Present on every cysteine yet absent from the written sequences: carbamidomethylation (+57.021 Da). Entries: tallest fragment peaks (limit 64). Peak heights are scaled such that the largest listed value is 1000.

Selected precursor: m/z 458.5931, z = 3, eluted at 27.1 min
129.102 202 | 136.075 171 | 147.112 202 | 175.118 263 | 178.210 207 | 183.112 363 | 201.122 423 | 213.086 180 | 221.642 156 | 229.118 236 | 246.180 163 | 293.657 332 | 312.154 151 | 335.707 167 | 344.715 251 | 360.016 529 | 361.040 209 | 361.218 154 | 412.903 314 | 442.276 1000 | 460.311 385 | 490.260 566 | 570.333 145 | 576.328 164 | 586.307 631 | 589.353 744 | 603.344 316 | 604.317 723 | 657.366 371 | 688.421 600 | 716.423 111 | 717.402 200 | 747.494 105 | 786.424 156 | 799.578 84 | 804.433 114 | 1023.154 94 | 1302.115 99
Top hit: NRGYLLSQPGLR
Reliability: strong
Modifications: none | Elemental formula: C60H100N20O17 | Precursor error: -0.0 ppm | Share of listed intensity explained: 38% | Bonds covered: 5 of 11 | Protein: Galactofuranosyltransferase GlfT1 (glfT1, A0R5Z2) | Precursor neutral mass: 1372.757 Da | Stretches of unproven order: N1-L5, P9-L11
Fragment annotation: 175.118 -> y1, 442.276 -> y4, 221.642 -> y4^2, 570.333 -> y5, 657.366 -> y6, 604.317 -> b5, 717.402 -> b6, 804.433 -> b7, 586.307 -> b5-H2O, 293.657 -> b5-H2O^2, 786.424 -> b7-H2O, 136.075 -> imm. Y

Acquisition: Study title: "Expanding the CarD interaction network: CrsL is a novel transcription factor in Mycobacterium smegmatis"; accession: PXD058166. The sample was taken from Mycolicibacterium smegmatis. Conditions of this sample: material: cells; genotype: wild type (untagged); time: stationary phase (24 h); medium: Middlebrook 7H9 with 0.2% glycerol and 0.05% Tween 80; extract: anti-FLAG immunoprecipitation eluate. Protein cleavage by trypsin. Peptides were fragmented with HCD and the spectra were recorded on Orbitrap Fusion Lumos.